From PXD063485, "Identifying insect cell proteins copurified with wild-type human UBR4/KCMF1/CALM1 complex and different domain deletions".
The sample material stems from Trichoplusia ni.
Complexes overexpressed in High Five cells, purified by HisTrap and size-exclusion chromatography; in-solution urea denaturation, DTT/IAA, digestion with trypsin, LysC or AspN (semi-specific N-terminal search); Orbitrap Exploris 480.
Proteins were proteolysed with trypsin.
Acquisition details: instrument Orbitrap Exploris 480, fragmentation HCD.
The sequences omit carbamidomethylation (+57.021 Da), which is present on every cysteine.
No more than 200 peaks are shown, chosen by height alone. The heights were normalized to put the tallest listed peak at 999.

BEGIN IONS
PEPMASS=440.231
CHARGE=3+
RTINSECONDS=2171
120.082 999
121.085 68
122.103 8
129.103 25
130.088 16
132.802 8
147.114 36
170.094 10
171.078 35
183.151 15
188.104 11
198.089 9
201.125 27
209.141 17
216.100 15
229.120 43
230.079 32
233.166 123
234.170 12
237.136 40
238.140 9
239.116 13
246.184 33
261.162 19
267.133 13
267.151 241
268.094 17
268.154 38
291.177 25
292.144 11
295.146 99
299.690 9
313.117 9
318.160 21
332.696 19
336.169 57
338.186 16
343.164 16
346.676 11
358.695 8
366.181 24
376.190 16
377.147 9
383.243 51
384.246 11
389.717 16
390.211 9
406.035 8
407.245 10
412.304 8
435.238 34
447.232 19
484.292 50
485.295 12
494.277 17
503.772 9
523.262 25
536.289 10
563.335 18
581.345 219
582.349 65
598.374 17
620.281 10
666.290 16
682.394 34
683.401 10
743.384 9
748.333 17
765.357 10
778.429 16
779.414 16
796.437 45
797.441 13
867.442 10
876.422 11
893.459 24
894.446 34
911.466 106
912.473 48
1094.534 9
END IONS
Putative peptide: FFIDNTPTHVK (near certain)
Modified residues: none; Chemical formula: C62H91N15O17; Share of listed intensity explained: 90%; Precursor neutral mass: 1317.671 Da
Fragment ions: 120.082 -> F immonium, 121.085 -> F immonium 13C, 129.103 -> y1-H2O, 130.088 -> y1-NH3, 147.114 -> y1, 188.104 -> internal NT-CO, 198.089 -> internal NT-H2O, 201.125 -> internal ID-CO, 209.141 -> internal HV-CO, 216.100 -> internal NT, 229.120 -> internal ID, 230.079 -> internal DN, 233.166 -> internal FI-CO, 234.170 -> internal FI-CO 13C, 237.136 -> internal HV, 238.140 -> internal HV 13C, 239.116 -> internal TH, 246.184 -> y2, 261.162 -> internal FI, 267.151 -> a2, 268.154 -> a2 13C, 291.177 -> y5^2+, 295.146 -> b2, 318.160 -> internal PTH-H2O, 332.696 -> y6-H2O^2+, 336.169 -> internal PTH, 338.186 -> internal THV, 343.164 -> internal IDN, 376.190 -> internal FID, 383.243 -> y3, 384.246 -> y3 13C, 389.717 -> y7-H2O^2+, 390.211 -> y7-NH3^2+, 435.238 -> internal PTHV, 447.232 -> y8-H2O^2+, 484.292 -> y4, 485.295 -> y4 13C, 503.772 -> y9-H2O^2+, 523.262 -> b4, 563.335 -> y5-H2O, 581.345 -> y5, 582.349 -> y5 13C, 620.281 -> b5-NH3, 682.394 -> y6, 683.401 -> y6 13C, 778.429 -> y7-H2O, 779.414 -> y7-NH3, 796.437 -> y7, 797.441 -> y7 13C, 893.459 -> y8-H2O, 894.446 -> y8-NH3, 911.466 -> y8, 912.473 -> y8 13C